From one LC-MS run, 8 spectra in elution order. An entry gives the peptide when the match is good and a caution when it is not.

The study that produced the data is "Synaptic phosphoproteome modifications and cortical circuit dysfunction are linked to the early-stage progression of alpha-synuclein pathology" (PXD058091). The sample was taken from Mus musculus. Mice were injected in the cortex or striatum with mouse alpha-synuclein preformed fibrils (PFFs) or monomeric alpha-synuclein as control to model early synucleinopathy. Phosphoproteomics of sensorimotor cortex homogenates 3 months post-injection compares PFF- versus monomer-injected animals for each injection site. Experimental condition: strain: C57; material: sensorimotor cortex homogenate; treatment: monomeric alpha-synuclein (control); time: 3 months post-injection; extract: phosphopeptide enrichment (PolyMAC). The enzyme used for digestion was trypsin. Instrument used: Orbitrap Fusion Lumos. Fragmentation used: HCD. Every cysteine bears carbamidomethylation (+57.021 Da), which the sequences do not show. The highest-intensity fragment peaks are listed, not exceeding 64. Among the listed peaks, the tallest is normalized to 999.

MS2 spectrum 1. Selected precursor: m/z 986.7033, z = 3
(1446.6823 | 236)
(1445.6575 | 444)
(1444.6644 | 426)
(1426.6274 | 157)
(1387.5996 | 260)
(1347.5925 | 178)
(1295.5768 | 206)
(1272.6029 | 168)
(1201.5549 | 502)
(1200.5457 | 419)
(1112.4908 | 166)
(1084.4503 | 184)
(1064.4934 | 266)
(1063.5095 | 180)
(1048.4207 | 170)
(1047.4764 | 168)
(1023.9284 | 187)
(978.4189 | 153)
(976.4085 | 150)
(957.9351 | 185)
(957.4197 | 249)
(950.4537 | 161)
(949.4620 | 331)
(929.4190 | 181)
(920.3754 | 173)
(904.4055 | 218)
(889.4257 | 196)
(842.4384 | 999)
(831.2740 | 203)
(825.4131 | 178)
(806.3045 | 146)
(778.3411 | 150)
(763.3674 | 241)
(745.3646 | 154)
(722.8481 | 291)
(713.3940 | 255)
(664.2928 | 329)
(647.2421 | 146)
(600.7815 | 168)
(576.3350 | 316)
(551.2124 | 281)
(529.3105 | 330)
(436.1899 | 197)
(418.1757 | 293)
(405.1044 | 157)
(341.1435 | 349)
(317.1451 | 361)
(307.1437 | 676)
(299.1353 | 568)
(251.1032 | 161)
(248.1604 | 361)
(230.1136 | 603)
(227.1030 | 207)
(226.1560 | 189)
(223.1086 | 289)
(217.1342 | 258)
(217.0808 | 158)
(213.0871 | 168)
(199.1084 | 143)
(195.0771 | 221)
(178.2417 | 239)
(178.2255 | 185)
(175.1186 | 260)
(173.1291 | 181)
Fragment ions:
| m/z | ion |
|---|---|
| 223.11 | a2 |
| 248.16 | y2 |
| 251.10 | b2 |
| 576.34 | y5 |
| 600.78 | y10++ |
| 713.39 | y6 |
| 722.85 | y12++ |
| 778.34 | y13-H2O++ |
| 957.42 | y16++ |
| 1200.55 | y10 |
| 1201.55 | y10 M+1 |
| 1347.59 | y11 |
| 1444.66 | y12 |
| 1445.66 | y12 M+1 |
Top hit: YSDT[+79.9663]TDS[+79.9663]DPENEPFDEDQHSQITK, probability 30%; else YSDTT[+79.9663]DS[+79.9663]DPENEPFDEDQHSQITK, probability 30%; else YSDT[+79.9663]T[+79.9663]DSDPENEPFDEDQHSQITK, probability 15%
Same sequence; the site is what is uncertain.
Measured neutral mass: 2957.088 Da

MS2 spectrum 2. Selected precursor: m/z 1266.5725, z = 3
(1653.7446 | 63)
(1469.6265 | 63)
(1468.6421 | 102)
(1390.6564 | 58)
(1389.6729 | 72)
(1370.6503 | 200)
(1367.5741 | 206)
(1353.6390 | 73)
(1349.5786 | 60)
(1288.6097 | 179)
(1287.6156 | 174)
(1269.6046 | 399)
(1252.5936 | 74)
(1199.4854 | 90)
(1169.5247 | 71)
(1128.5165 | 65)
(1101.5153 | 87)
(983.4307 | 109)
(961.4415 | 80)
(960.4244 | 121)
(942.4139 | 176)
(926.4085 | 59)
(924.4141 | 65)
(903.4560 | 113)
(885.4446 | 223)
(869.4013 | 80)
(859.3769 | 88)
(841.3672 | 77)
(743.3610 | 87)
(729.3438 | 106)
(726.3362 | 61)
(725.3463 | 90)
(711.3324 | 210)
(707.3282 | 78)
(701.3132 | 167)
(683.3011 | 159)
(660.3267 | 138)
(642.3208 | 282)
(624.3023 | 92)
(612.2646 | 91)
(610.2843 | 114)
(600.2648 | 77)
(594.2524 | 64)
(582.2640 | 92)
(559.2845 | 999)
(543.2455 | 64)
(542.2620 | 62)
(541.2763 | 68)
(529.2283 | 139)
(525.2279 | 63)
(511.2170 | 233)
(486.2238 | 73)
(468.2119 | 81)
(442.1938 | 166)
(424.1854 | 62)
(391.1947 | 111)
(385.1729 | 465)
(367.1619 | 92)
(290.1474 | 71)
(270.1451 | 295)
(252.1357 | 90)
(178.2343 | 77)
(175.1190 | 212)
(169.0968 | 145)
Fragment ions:
| m/z | ion |
|---|---|
| 169.10 | int PA |
| 175.12 | y1 |
| 252.14 | int ATP-H2O |
| 270.15 | int ATP |
| 290.15 | y2 |
| 385.17 | int PATD |
| 391.19 | y3 |
| 442.19 | int PATDG |
| 529.23 | int PATDGS |
| 541.28 | y5-H2O |
| 542.26 | y5-NH3 |
| 559.28 | y5 |
| 642.32 | y6-H2O |
| 660.33 | y6 |
| 683.30 | b8-H2O |
| 701.31 | b8 |
| 841.37 | b10-H2O |
| 859.38 | b10 |
| 885.44 | y9-H3PO4 |
| 926.41 | y8 |
| 942.41 | b11-H2O |
| 960.42 | b11 |
| 983.43 | y9 |
| 1101.52 | y11-H3PO4 |
| 1128.52 | b13 |
| 1199.49 | y11 |
| 1269.60 | y13-H3PO4 |
| 1349.58 | y13-H2O |
| 1367.57 | y13 |
| 1370.65 | y14-H3PO4 |
| 1468.64 | y14 |
Top hit: SATPATDGSATPATDGSVTPATDGSITPATDGS[+79.9663]VTPATDR, probability 70%; else SATPATDGSATPATDGSVTPATDGSITPATDGSVT[+79.9663]PATDR, probability 15%
Same sequence; the site is what is uncertain.
Source protein: CaM kinase-like vesicle-associated protein (Camkv, Q3UHL1)
Protein positions: 396-435
Protein's organism: Mus musculus
Measured neutral mass: 3796.696 Da

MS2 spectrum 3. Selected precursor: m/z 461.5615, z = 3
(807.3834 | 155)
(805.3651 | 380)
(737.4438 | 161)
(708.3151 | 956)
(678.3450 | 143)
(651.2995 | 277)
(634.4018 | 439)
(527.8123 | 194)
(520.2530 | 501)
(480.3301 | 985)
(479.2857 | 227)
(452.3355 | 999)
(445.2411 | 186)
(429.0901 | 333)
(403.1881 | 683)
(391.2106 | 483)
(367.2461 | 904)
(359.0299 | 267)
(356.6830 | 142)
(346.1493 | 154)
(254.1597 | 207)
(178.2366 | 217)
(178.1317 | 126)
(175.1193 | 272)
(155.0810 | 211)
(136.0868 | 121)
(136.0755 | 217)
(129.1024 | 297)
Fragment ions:
| m/z | ion |
|---|---|
| 155.08 | int PG |
| 175.12 | y1 |
| 254.16 | b2 |
| 367.25 | b3 |
| 391.21 | y3-H3PO4 |
| 403.19 | y7-H3PO4++ |
| 452.34 | a4 |
| 480.33 | b4 |
| 520.25 | y4-H3PO4 |
| 634.40 | b6 |
| 651.30 | y5-H3PO4 |
| 708.32 | y6-H3PO4 |
| 805.37 | y7-H3PO4 |
Top hit: RPIIPGMEFS[+79.9663]R, probability 99%
Formula: C58H96N17O18PS
Measured neutral mass: 1381.663 Da

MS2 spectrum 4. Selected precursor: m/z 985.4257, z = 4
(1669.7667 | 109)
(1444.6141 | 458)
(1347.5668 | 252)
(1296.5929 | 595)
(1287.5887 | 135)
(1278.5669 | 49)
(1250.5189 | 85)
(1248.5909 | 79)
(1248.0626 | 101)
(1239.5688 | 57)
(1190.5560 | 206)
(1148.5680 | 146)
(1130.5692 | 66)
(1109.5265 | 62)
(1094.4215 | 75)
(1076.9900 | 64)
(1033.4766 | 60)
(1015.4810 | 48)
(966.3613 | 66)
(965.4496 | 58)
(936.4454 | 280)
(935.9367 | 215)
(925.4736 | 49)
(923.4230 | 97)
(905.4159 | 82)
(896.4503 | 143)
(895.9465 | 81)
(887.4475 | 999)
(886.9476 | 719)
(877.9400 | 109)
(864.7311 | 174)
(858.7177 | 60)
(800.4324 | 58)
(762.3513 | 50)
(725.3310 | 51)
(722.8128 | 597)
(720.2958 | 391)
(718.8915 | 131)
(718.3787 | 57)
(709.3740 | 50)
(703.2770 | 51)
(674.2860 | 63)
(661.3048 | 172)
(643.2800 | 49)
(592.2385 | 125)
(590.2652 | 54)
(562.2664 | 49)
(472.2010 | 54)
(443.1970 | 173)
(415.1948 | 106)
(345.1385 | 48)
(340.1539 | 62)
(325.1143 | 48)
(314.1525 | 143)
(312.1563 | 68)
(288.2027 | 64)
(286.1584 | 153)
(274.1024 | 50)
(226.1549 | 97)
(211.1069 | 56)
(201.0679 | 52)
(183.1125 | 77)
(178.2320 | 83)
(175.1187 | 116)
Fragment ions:
| m/z | ion |
|---|---|
| 175.12 | y1 |
| 201.07 | b2-H3PO4 |
| 226.15 | int PK |
| 274.10 | int TGD |
| 314.15 | b3-H3PO4 |
| 443.20 | b4-H3PO4 |
| 590.27 | b5-H3PO4 |
| 592.24 | y4 |
| 661.30 | b6-H3PO4 |
| 674.29 | y11++ |
| 703.28 | y5-NH3 |
| 720.30 | y5 |
| 722.81 | y12++ |
| 762.35 | b7-H3PO4 |
| 864.73 | b25+++ |
| 905.42 | y16-H2O++ |
| 966.36 | y7 |
| 1033.48 | y18++ |
| 1076.99 | y19++ |
| 1094.42 | y8 |
| 1190.56 | y22++ |
| 1248.06 | b24++ |
| 1250.52 | y10 |
| 1287.59 | b25-H2O++ |
| 1296.59 | b25++ |
| 1347.57 | y11 |
| 1444.61 | y12 |
| 1669.77 | y14 |
Top hit: MS[+79.9663]LEFATGDSTQPNGGLSHTGTPKPPGVQMDQPCCR, probability 85%
Formula: C159H253N48O59PS4
Source protein: Endophilin-A1 (Sh3gl2, Q62420)
Protein positions: 261-296
Protein's organism: Mus musculus
Measured neutral mass: 3937.674 Da

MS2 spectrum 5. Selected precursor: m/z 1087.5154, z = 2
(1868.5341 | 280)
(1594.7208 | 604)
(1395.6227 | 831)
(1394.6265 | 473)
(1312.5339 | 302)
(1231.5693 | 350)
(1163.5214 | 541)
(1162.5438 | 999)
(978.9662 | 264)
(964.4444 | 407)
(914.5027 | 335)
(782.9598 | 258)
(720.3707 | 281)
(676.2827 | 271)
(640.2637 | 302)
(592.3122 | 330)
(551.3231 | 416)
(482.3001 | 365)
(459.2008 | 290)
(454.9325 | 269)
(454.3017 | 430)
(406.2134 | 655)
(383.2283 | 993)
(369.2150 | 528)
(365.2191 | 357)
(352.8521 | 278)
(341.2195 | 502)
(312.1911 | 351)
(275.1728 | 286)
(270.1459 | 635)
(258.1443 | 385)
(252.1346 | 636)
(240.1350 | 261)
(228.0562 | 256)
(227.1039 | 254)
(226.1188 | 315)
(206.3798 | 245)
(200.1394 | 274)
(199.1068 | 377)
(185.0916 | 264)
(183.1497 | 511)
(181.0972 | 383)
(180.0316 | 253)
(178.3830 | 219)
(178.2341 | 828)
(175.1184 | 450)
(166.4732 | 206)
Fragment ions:
| m/z | ion |
|---|---|
| 181.10 | int PT-H2O |
| 183.15 | a2 |
| 199.11 | int PT |
| 252.13 | int PTA-H2O |
| 258.14 | y2-NH3 |
| 270.15 | int PTA |
| 275.17 | y2 |
| 312.19 | b3 |
| 365.22 | b4-H2O |
| 369.22 | int PTAV |
| 383.23 | b4 |
| 406.21 | y3 |
| 454.30 | a5 |
| 482.30 | b5 |
| 551.32 | b6-H2O |
| 592.31 | y5 |
| 720.37 | y6 |
| 914.50 | b9-H3PO4 |
| 964.44 | y8 |
| 1162.54 | y10 |
| 1231.57 | y11-H3PO4 |
| 1312.53 | y11-NH3 |
| 1394.63 | y12-H3PO4 |
| 1594.72 | y14-H3PO4 |
Top hit: LPTAVSLYS[+79.9663]PTDEQSVMQK, probability 99%
Formula: C91H149N22O35PS
Source protein: Protein piccolo (Pclo, Q9QYX7)
Protein positions: 1821-1839
Protein's organism: Mus musculus
Measured neutral mass: 2173.016 Da

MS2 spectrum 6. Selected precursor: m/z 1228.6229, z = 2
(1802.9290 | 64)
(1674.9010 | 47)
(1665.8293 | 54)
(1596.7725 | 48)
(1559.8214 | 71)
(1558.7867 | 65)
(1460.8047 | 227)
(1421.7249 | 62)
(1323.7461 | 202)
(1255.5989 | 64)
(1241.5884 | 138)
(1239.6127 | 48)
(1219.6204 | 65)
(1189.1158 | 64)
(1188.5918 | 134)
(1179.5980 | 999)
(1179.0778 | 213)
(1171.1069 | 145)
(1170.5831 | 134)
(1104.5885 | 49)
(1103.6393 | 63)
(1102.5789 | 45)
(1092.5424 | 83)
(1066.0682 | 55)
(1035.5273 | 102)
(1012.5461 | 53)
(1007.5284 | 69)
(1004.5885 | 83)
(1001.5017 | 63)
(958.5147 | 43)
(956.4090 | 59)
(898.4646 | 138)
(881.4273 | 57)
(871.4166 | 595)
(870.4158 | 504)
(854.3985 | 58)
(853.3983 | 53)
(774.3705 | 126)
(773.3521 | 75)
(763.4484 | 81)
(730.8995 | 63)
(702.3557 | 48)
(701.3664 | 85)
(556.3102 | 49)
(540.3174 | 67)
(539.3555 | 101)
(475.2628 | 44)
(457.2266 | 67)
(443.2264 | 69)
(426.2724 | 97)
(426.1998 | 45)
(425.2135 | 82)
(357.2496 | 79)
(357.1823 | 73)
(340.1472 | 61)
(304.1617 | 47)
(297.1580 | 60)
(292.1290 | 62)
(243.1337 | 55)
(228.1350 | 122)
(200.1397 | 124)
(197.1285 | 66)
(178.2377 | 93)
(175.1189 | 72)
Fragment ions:
| m/z | ion |
|---|---|
| 200.14 | a2 |
| 228.14 | b2 |
| 297.16 | b3-H2O |
| 357.25 | y3 |
| 425.21 | b4-H2O |
| 426.20 | b4-NH3 |
| 426.27 | y4-H3PO4 |
| 443.23 | b4 |
| 539.36 | y5-H3PO4 |
| 556.31 | b5 |
| 702.36 | y12-H2O++ |
| 730.90 | y13-H3PO4++ |
| 763.45 | y7-H3PO4 |
| 881.43 | b8-NH3 |
| 898.46 | b8 |
| 958.51 | y17-H3PO4++ |
| 1001.50 | b18-H3PO4++ |
| 1004.59 | y9-H3PO4 |
| 1007.53 | y17++ |
| 1035.53 | b9 |
| 1066.07 | y19-H3PO4++ |
| 1092.54 | b10 |
| 1102.58 | y9 |
| 1219.62 | precursor-H2O++ |
| 1255.60 | b11 |
| 1323.75 | y12-H3PO4 |
| 1421.72 | y12 |
| 1460.80 | y13-H3PO4 |
| 1558.79 | y13 |
| 1665.83 | b15-NH3 |
Top hit: NLSQIENVHGYVLQSHIS[+79.9663]PLK, probability 98%
Formula: C106H171N30O35P
Source protein: Disks large homolog 2 (Dlg2, Q91XM9)
Protein positions: 48-68
Protein's organism: Mus musculus
Measured neutral mass: 2455.231 Da

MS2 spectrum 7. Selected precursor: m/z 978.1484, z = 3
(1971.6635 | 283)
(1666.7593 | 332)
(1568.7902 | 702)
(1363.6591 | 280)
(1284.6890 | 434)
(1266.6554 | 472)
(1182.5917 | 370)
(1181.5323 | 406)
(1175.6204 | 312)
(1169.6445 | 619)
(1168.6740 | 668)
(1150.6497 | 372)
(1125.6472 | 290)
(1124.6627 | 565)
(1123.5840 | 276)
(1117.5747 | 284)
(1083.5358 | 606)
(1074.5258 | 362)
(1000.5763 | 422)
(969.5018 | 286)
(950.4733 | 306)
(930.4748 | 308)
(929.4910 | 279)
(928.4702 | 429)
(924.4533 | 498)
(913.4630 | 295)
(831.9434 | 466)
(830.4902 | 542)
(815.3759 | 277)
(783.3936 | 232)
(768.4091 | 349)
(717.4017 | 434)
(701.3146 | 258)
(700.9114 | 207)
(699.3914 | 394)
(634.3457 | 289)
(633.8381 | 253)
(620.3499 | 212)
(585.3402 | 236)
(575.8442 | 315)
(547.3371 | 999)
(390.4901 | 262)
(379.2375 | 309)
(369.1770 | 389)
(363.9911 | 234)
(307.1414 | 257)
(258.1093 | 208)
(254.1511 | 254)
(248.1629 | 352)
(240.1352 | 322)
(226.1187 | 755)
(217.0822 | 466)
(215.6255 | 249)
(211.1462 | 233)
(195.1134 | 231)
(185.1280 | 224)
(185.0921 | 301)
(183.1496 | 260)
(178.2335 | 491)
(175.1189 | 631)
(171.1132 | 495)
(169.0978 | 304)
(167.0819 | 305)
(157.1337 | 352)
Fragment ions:
| m/z | ion |
|---|---|
| 171.11 | b2 |
| 175.12 | y1 |
| 226.12 | int PAG |
| 240.14 | b3-H3PO4 |
| 369.18 | b4-H3PO4 |
| 547.34 | y4 |
| 633.84 | y11++ |
| 634.35 | y11++ M+1 |
| 717.40 | y6-H3PO4 |
| 815.38 | y6 |
| 830.49 | y7-H3PO4 |
| 928.47 | y7 |
| 1000.58 | y9-H3PO4 |
| 1168.67 | y11-H3PO4 |
| 1266.66 | y11 |
| 1363.66 | y12-H2O |
| 1568.79 | b15-H3PO4 |
| 1666.76 | b15 |
Top hit: AVS[+79.9663]EVSINRSLDSLDPAGLLTS[+79.9663]PKFR, probability 45%; else AVSEVS[+79.9663]INRSLDSLDPAGLLTS[+79.9663]PKFR, probability 20%; else AVSEVSINRS[+79.9663]LDSLDPAGLLTS[+79.9663]PKFR, probability 10%; else AVSEVSINRSLDS[+79.9663]LDPAGLLTS[+79.9663]PKFR, probability 10%
Same sequence; the site is what is uncertain.
Source protein: Disks large-associated protein 1 (Dlgap1, Q9D415)
Protein positions: 416-441
Protein's organism: Mus musculus
Measured neutral mass: 2931.423 Da

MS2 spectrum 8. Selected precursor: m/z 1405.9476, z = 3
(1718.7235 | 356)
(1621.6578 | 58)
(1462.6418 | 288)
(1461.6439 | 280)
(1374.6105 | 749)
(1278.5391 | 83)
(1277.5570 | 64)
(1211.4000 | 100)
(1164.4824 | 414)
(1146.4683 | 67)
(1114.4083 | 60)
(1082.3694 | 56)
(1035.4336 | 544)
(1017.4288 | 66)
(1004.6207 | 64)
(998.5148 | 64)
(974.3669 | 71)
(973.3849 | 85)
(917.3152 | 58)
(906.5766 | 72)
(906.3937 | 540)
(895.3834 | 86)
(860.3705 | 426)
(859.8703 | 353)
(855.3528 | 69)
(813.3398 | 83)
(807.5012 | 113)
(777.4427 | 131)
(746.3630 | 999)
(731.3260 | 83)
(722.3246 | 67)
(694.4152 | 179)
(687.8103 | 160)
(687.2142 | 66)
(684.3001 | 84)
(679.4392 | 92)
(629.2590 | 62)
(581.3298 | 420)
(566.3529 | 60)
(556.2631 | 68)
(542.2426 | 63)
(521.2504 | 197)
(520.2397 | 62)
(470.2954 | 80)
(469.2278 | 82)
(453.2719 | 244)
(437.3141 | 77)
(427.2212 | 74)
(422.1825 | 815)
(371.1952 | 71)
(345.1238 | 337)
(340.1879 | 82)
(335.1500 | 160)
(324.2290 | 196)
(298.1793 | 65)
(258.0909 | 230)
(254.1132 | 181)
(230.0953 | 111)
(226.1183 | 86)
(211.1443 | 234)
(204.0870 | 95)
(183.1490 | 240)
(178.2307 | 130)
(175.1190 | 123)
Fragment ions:
| m/z | ion |
|---|---|
| 175.12 | y1 |
| 183.15 | int IP-CO |
| 211.14 | int IP |
| 226.12 | int QP |
| 230.10 | int PC-CO |
| 258.09 | int PC |
| 324.23 | b3 |
| 335.15 | y2 |
| 340.19 | int PLE |
| 345.12 | int PCS |
| 371.20 | int LEQ |
| 422.18 | y3 |
| 427.22 | int SPLE |
| 437.31 | b4 |
| 453.27 | int PLLE |
| 469.23 | int PLEE |
| 521.25 | y4 |
| 581.33 | int PLLEQ |
| 629.26 | int PLEEC |
| 679.44 | b6 |
| 684.30 | int PCSPLE |
| 687.81 | y11++ |
| 722.32 | y12-H2O++ |
| 731.33 | y12++ |
| 746.36 | y6 |
| 807.50 | b7 |
| 859.87 | y14++ |
| 860.37 | y14++ M+1 |
| 895.38 | y15++ |
| 906.39 | y7 |
| 1017.43 | y8-H2O |
| 1035.43 | y8 |
| 1146.47 | y9-H2O |
| 1164.48 | y9 |
| 1277.56 | y10 |
| 1374.61 | y11 |
| 1461.64 | y12 |
| 1462.64 | y12 M+1 |
| 1718.72 | y14 |
Top hit: LIPLLEQPVT[+79.9663]EDDSEEEFFDAPCSPLEECPQVSCR, probability 55%; else LIPLLEQPVTEDDS[+79.9663]EEEFFDAPCSPLEECPQVSCR, probability 45%
Same sequence; the site is what is uncertain.
Source protein: Intermembrane lipid transfer protein VPS13A (Vps13a, Q5H8C4)
Protein positions: 822-856
Protein's organism: Mus musculus
Measured neutral mass: 4214.821 Da